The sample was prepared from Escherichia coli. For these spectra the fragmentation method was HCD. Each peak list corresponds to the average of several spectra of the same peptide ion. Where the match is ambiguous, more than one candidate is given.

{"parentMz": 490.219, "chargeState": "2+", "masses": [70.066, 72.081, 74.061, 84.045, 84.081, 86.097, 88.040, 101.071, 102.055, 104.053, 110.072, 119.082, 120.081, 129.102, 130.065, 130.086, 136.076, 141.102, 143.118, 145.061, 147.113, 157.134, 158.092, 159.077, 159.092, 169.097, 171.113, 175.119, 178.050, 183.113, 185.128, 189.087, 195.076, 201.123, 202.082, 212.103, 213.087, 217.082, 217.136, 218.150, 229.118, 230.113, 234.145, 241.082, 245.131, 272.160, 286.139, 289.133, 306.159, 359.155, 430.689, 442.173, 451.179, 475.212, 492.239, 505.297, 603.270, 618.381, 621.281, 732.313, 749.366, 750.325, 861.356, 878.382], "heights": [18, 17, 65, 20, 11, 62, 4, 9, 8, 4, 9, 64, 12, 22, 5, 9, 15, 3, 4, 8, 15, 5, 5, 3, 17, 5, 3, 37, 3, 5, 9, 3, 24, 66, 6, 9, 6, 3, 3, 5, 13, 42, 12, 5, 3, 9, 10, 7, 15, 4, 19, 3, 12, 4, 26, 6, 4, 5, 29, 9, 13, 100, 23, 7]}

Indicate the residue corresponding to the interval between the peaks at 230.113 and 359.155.
The observed gap, 129.042, agrees with the residue mass of glutamate (E), 129.043.

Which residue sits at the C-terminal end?
R = arginine.

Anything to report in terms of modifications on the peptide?
The answer is no.

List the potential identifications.
1) TQEEWMR [99%]

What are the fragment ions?
| m/z | ion |
|---|---|
| 74.061 | a1 |
| 84.045 | E-H2O immonium |
| 101.071 | Q immonium |
| 102.055 | E immonium |
| 104.053 | M immonium |
| 158.092 | y1-NH3 |
| 159.092 | W immonium |
| 175.119 | y1 |
| 212.103 | b2-H2O |
| 213.087 | b2-NH3 |
| 230.113 | b2 |
| 289.133 | y2-NH3 |
| 306.159 | y2 |
| 359.155 | b3 |
| 430.689 | y6-H2O²⁺ |
| 475.212 | y3-NH3 |
| 492.239 | y3 |
| 603.270 | y4-H2O |
| 621.281 | y4 |
| 732.313 | y5-H2O |
| 750.325 | y5 |
| 861.356 | y6-NH3 |
| 878.382 | y6 |

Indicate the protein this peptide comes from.
Dimethyl sulfoxide reductase DmsA (dmsA, P18775), residues 588 to 594.

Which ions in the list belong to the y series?
y1, y2, y3, y4, y5 and y6.

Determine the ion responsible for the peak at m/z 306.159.
That peak, m/z 306.159, is y2: the last 2 residues (MR), charge 1+.

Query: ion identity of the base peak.
At m/z 750.325 the ion is y5, which denotes the last 5 residues (EEWMR), charge 1+.